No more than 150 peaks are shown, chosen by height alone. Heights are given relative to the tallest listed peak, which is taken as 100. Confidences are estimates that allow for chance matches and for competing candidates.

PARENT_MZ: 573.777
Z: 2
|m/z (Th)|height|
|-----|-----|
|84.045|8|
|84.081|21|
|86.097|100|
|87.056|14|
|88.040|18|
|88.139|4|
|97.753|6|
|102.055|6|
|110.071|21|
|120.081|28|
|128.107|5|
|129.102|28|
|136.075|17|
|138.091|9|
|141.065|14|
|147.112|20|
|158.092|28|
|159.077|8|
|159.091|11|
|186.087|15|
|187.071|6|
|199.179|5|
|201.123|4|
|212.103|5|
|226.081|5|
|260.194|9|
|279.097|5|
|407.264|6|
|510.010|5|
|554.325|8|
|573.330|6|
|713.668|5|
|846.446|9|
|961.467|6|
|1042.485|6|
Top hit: NADYEFFLK
Estimated confidence: secure
Modified residues: none | Chemical formula: C55H75N11O16 | Explained intensity: 76% | Cleavages seen: 6 of 8 | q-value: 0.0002 | Protein's organism: Flavobacterium johnsoniae | Observed mass: 1145.539 Da | Order not fixed by the main ion series: N1-A2, Y4-E5
Assigned peaks: 147.112 y1+; 260.194 y2+; 407.264 y3+; 554.325 y4+; 846.446 y6+; 961.467 y7+; 186.087 b2+; 129.102 y1-H2O+; 87.056 a1+; 158.092 a2+; 159.077 int. AD-CO; 187.071 int. AD; 279.097 int. DY; 84.045 imm. E-H2O; 84.081 imm. K-NH3; 86.097 imm. L/I; 88.040 imm. D; 102.055 imm. E; 120.081 imm. F; 136.075 imm. Y

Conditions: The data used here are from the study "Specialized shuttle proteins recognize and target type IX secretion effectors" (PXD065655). The material is from Flavobacterium johnsoniae. Sample details: strain: CJ1827 (streptomycin-resistant derivative of ATCC 17061); material: cell lysate; medium: Casitone Yeast Extract (CYE); extract: anti-GFP co-immunoprecipitation after DSSO cross-linking. Protease for the digest: trypsin. The measurements were made on Q Exactive Plus. Processing: isotope clusters collapsed and converted to charge 1; other peaks left as measured.